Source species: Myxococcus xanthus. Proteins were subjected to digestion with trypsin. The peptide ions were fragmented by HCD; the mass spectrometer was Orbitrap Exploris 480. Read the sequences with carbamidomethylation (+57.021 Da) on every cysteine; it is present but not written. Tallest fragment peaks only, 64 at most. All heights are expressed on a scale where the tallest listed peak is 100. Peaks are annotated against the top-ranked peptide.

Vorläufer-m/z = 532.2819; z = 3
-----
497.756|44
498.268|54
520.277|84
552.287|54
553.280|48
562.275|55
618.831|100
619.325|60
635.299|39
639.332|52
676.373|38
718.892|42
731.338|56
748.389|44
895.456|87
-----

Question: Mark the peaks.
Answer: 520.277 y4+; 635.299 y5+; 748.389 y6+; 895.456 y7+; 497.756 y8++; 562.275 y9++; 618.831 y10++; 718.892 y12++; 553.280 y9-H2O++

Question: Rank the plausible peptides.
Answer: SASLLEVFLDHAHR
Estimated confidence: confident, 99%

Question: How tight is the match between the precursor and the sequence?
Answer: -1.5 ppm, based on a calculated m/z of 532.2827.

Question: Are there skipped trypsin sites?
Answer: No missed sites.

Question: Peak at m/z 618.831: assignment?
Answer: Peak m/z 618.831 -> y10++: the last 10 residues (LEVFLDHAHR), charge 2+.